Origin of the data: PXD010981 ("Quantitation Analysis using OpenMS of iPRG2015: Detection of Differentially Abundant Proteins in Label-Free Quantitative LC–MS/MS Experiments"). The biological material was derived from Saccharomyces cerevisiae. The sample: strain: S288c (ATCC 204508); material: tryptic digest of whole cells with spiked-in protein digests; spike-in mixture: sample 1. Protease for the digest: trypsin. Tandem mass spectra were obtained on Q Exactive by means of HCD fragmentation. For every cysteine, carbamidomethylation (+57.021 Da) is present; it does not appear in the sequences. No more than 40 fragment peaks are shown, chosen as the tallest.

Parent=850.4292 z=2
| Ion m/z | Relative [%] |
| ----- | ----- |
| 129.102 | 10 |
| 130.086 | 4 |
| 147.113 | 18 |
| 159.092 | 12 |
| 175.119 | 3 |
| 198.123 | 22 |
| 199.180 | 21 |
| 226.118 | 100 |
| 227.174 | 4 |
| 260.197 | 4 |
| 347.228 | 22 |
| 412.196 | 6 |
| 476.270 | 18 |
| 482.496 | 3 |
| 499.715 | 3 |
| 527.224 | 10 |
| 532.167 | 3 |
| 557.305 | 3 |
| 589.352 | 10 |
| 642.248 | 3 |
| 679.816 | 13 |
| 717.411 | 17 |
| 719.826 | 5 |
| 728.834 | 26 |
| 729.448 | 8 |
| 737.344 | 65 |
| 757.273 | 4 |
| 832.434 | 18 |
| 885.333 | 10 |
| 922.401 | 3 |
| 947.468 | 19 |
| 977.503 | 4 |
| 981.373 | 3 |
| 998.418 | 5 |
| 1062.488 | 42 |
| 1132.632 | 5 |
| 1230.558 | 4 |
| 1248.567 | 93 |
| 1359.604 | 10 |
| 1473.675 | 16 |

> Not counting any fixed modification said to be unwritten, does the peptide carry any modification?
No, nothing to report.

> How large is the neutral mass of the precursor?
1698.844 Da [(m/z − 1.00728) × 2].

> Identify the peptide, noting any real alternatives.
LLPQWDDDQIESLK
Match probability: 99%
Other candidates: none

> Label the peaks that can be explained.
y1-H2O = 129.102 | y1-NH3 = 130.086 | y1 = 147.113 | immonium W = 159.092 | internal PQ-CO = 198.123 | a2 = 199.180 | internal PQ = 226.118 | b2 = 227.174 | y2 = 260.197 | y3 = 347.228 | internal PQW = 412.196 | y4 = 476.270 | internal PQWD = 527.224 | internal WDDD = 532.167 | y5 = 589.352 | internal PQWDD = 642.248 | y11-H2O^2+ = 679.816 | y6 = 717.411 | y12-NH3^2+ = 728.834 | y12^2+ = 737.344 | internal PQWDDD = 757.273 | y7 = 832.434 | y8 = 947.468 | y9 = 1062.488 | y10-H2O = 1230.558 | y10 = 1248.567 | y11-NH3 = 1359.604 | y12 = 1473.675

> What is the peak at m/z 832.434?
You are looking at y7 at m/z 832.434, which corresponds to the last 7 residues (DQIESLK), charge 1+.

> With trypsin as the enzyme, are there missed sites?
Missed sites: 0.